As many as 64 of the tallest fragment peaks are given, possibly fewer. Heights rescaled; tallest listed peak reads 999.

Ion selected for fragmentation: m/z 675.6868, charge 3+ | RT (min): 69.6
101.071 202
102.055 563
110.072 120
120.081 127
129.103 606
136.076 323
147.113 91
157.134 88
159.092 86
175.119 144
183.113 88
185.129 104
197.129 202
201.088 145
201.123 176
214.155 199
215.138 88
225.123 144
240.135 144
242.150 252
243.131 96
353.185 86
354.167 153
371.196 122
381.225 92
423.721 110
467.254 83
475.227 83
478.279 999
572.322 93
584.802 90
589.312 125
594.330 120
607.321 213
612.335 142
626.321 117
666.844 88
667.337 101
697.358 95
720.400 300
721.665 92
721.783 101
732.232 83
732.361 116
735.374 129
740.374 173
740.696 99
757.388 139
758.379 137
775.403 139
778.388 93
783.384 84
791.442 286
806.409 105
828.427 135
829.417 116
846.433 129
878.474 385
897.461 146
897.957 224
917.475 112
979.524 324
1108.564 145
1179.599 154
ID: QLELQYAAETSALEPPHK (confidence 0.99)
Modified residues: none
Formula: C90H141N23O30
Theoretical neutral mass: 2024.0215 Da
Precursor error: +8.4 ppm
Intensity explained: 69%
Bond coverage: 14 of 17
Order taken from the database: Q1-L2, L4-Q5, P16-H17
Annotation:
101.071 202 a(1)
102.055 563 imm(E)
110.072 120 imm(H)
120.081 127 ?
129.103 606 y(1)-H2O
136.076 323 imm(Y)
147.113 91 y(1)
157.134 88 internal AL-CO
159.092 86 ?
175.119 144 ?
183.113 88 ?
185.129 104 internal AL
197.129 202 ?
201.088 145 internal AE
201.123 176 ?
214.155 199 a(2)
215.138 88 ?
225.123 144 b(2)-NH3
240.135 144 ?
242.150 252 b(2)
243.131 96 ?
353.185 86 b(3)-H2O
354.167 153 b(3)-NH3
371.196 122 b(3)
381.225 92 y(3)
423.721 110 ?
467.254 83 b(4)-NH3
475.227 83 ?
478.279 999 y(4)
572.322 93 ?
584.802 90 ?
589.312 125 y(5)-H2O
594.330 120 b(5)-H2O
607.321 213 y(5)
612.335 142 b(5)
626.321 117 ?
666.844 88 ?
667.337 101 ?
697.358 95 ?
720.400 300 y(6)
721.665 92 ?
721.783 101 ?
732.232 83 ?
732.361 116 ?
735.374 129 ?
740.374 173 ?
740.696 99 ?
757.388 139 b(6)-H2O
758.379 137 b(6)-NH3
775.403 139 b(6)
778.388 93 ?
783.384 84 ?
791.442 286 y(7)
806.409 105 ?
828.427 135 b(7)-H2O
829.417 116 b(7)-NH3
846.433 129 b(7)
878.474 385 y(8)
897.461 146 ?
897.957 224 ?
917.475 112 b(8)
979.524 324 y(9)
1108.564 145 y(10)
1179.599 154 y(11)

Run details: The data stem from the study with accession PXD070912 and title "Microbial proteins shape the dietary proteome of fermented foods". Bead-beating lysis in 5% SDS, S-Trap digestion with trypsin, 1 µg peptides on 75 cm PepMap C18 nanoLC, 140 min gradient, Orbitrap Exploris 480 DDA top-15. Experimental condition: material: tempeh; extract: SDS lysate, S-Trap tryptic peptides. Proteins were cut into peptides with trypsin. Mass spectrometer: Orbitrap Exploris 480. Fragmentation method: HCD.